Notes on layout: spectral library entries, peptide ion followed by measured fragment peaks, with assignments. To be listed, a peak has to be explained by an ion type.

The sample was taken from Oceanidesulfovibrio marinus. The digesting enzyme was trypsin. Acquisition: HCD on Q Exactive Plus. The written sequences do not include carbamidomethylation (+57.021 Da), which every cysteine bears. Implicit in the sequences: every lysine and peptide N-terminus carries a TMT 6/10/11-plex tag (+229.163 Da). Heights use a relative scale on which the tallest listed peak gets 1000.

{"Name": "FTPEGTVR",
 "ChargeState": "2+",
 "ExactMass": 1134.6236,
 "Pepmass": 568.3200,
 "data": [[120.081,102,"immonium F"],[158.092,215,"y1-17"],[175.119,1000,"y1"],[230.170,853,"tag ion"],[257.160,146,"y2-17"],[274.187,59,"y2"],[349.243,103,"a1"],[377.238,242,"b1"],[432.256,319,"y4"],[478.287,257,"b2"],[559.312,202,"precursor-18(2+)"],[658.351,209,"y6"],[704.380,275,"b4"],[759.400,134,"y7"],[761.399,108,"b5"],[844.441,69,"b6-18"],[862.450,324,"b6"],[961.509,124,"b7"]]}
Certainty: 98%

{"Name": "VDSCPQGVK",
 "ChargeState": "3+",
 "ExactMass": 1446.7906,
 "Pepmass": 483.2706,
 "data": [[230.170,449,"tag ion"],[370.729,107,"y5-17(2+)"],[376.275,1000,"y1"],[379.242,72,"y5(2+)"],[444.264,77,"b2"],[475.343,145,"y2"],[531.296,77,"b3"],[532.365,359,"y3"],[643.397,78,"y4-17"],[663.332,145,"a4"],[691.328,290,"b4"]]}
Certainty: 99%

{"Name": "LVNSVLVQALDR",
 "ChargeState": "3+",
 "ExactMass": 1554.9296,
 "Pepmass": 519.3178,
 "data": [[175.119,639,"y1"],[230.170,285,"tag ion"],[292.661,163,"y5-18(2+)"],[343.254,270,"b1"],[403.230,204,"y3"],[442.323,236,"b2"],[474.267,491,"y4"],[556.366,385,"b3"],[585.298,210,"y5-17"],[602.326,706,"y5"],[625.387,407,"b4-18"],[643.398,1000,"b4"],[701.393,629,"y6"],[714.470,142,"a5"],[742.467,705,"b5"],[814.478,576,"y7"],[855.551,303,"b6"]]}
Certainty: 99%

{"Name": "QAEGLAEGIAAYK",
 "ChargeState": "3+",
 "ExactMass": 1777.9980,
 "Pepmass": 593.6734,
 "data": [[101.071,218,"immonium Q"],[102.055,177,"immonium E"],[230.170,281,"tag ion"],[258.108,187,"int. AEG"],[376.275,1000,"y1"],[539.338,754,"y2"],[610.375,629,"y3"],[615.328,230,"b4"],[681.412,644,"y4"],[728.414,452,"b5"],[799.450,247,"b6"],[985.515,686,"b8"]]}
Certainty: 99%

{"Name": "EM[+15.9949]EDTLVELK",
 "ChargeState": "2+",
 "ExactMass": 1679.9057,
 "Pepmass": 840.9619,
 "data": [[230.170,97,"tag ion"],[331.217,18,"a1"],[359.212,48,"b1"],[376.275,74,"y1"],[489.359,61,"y2"],[571.291,11,"b3-64"],[618.402,44,"y3"],[686.318,32,"b4-64"],[717.469,24,"y4"],[750.317,31,"b4"],[808.959,1000,"precursor-64(2+)"],[830.552,12,"y5"],[831.957,50,"precursor-18(2+)"],[900.451,13,"b6-64"],[931.601,47,"y6"],[964.448,11,"b6"],[999.516,15,"b7-64"],[1046.628,12,"y7"],[1063.518,12,"b7"],[1128.564,21,"b8-64"],[1192.566,17,"b8"],[1258.716,13,"y9-64"]]}
Certainty: 99%